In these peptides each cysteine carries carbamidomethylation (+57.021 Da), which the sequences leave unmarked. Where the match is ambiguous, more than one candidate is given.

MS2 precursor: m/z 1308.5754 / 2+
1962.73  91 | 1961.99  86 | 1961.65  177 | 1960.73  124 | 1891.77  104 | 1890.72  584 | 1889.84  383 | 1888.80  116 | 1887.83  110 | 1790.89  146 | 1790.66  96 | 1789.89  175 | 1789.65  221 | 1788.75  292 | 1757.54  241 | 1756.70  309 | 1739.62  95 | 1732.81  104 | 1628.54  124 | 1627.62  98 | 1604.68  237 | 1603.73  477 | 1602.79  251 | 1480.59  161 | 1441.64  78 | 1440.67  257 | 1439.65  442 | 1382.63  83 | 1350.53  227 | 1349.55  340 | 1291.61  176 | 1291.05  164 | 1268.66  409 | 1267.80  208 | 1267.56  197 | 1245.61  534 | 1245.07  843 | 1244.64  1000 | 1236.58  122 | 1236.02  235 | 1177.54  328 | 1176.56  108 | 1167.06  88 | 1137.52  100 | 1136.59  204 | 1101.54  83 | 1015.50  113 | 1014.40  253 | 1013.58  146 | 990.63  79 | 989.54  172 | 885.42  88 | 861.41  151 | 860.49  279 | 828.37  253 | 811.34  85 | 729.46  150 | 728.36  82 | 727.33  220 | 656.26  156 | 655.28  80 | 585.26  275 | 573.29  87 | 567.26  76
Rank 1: AGHGFN(+0.98)AATGEYGDMFEMGVIDPTK
Confidence: 0.90
Other candidates: none
Elemental formula: C114H166N28O39S2 | Theoretical neutral mass: 2615.1308 Da | Error: +2.1 ppm | Backbone bonds with an ion: 15 of 24 | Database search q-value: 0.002 | Source protein: Chaperonin GroEL (groEL, A0A1E7YW66) | Species: Acidithiobacillus caldus | Precursor neutral mass: 2615.136 Da | Order taken from the database: A1-G2, H3-N6, G19-V20, I21-K25
Peak labels:
y23 2+ 1244.64
y13 1439.65
y17 1889.84
b14 1349.55
b12 1177.54
b17 1756.70
y16 1788.75
y8 860.49
b6 585.26
y13 isotope 1440.67
b9 828.37
b11 1014.40
y14 1602.79
b17 isotope 1757.54
b14 isotope 1350.53
y16 isotope 1789.65
b8 727.33
y10 1136.59
y11 1267.56
y18 isotope 1961.65
y9 989.54
b15 1480.59
b7 656.26
y8 isotope 861.41
y7 729.46
y18 1960.73
b16 isotope 1628.54
b18 isotope 1888.80
b11 isotope 1015.50
b18 1887.83
y10 isotope 1137.52
b16 1627.62
b17-NH3 1739.62
y22-H2O 2+ 1167.06
b10 885.42
y5 573.29
b9-NH3 811.34
y12 1382.63
b8 isotope 728.36
y6-NH3 655.28
y9 isotope 990.63
b6-H2O 567.26

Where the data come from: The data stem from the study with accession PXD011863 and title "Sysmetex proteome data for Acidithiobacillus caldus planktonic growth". Sample species: Acidithiobacillus caldus. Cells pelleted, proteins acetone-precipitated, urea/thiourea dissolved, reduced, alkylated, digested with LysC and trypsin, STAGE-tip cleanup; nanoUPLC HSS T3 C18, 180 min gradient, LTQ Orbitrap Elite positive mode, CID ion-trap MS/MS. Recorded for this sample: material: planktonic cells. Protease: trypsin. Instrument = LTQ Orbitrap Elite. Fragments were measured at unit resolution, so match them within 0.5 m/z.